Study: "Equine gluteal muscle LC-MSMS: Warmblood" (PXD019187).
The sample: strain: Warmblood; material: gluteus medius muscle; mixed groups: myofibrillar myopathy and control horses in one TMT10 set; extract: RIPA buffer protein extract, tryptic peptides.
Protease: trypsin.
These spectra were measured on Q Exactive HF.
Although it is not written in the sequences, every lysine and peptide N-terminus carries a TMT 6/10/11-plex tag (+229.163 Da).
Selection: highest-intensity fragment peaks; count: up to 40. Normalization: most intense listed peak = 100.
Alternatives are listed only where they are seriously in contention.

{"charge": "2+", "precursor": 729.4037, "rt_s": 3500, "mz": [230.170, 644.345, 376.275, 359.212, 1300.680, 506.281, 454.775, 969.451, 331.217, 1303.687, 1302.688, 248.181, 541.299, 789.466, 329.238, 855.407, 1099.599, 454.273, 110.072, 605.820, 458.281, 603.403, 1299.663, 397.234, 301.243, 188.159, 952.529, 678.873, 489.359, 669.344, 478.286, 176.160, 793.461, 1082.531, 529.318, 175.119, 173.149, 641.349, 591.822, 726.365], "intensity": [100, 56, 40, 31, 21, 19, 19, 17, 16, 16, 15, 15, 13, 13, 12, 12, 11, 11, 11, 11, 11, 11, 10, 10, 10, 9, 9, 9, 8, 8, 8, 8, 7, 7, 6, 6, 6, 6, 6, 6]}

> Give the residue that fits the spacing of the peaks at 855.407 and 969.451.
Observed difference: 114.044. Matching residue: asparagine (N). Residue mass: 114.043.

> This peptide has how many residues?
Residues: 8.

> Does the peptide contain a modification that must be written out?
Modifications to report: none.

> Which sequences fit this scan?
{"EFYGENIK": "confident, 99%"}

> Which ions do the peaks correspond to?
mz,ion
230.170,cleaved tag
331.217,a1
359.212,b1
376.275,y1
478.286,a2
489.359,y2
506.281,b2
541.299,y7-H2O++
603.403,y3
641.349,a3
669.344,b3
726.365,b4
789.466,y5
855.407,b5
952.529,y6
969.451,b6
1082.531,b7
1099.599,y7

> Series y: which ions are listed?
y1, y2, y3, y5, y6 and y7.

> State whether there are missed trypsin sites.
None present.